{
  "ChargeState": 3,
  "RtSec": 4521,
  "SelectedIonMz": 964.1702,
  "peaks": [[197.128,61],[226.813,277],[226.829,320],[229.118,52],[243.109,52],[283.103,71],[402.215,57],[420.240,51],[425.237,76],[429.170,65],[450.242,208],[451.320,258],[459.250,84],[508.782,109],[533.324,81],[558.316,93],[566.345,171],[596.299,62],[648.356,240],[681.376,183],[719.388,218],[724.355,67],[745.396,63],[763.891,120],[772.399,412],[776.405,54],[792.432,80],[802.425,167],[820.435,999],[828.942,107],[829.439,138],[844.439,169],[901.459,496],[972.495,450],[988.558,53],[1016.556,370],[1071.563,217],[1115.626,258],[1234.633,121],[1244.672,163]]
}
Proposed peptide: (tmtpro)-DIDATPVVEGNQLYVAGYDDK(tmtpro) [near certain]
PTMs: a TMTpro tag on the N-terminus and a TMTpro tag on K21; Formula: C116[13C]14H202N26[15N]4O43; Theoretical neutral mass: 2889.4893 Da; Error: -0.2 ppm; Bond coverage: 16 of 20; Source protein: Putative lipoprotein (Bd2031, Q6MLH9); Protein positions: 228-248; Precursor neutral mass: 2889.489 Da
Ions assigned:
197.13 int. PV
229.12 int. ID
243.11 int. NQ
420.24 b1
425.24 int. PVVE
429.17 int. EGNQ
451.32 y1
533.32 b2
566.35 y2
596.30 int. PVVEGN
648.36 b3
681.38 y3
719.39 b4
802.43 b5-H2O
820.44 b5
844.44 y4
901.46 y5
972.50 y6
988.56 a7
1016.56 b7
1071.56 y7
1115.63 b8
1234.63 y8
1244.67 b9

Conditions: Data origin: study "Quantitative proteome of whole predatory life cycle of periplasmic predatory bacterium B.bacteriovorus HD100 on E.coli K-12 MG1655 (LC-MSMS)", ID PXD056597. Origin (species): Bdellovibrio bacteriovorus HD100. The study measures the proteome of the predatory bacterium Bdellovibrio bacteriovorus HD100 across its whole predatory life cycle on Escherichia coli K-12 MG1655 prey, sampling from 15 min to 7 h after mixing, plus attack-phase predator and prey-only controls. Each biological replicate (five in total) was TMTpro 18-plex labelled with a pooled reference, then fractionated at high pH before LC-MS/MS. Sample conditions: strain: HD100 and K-12 MG1655; material: cell pellet; genotype: wild type; medium: Ca/HEPES buffer. Digestion enzyme: trypsin. Data acquired on Orbitrap Fusion Lumos.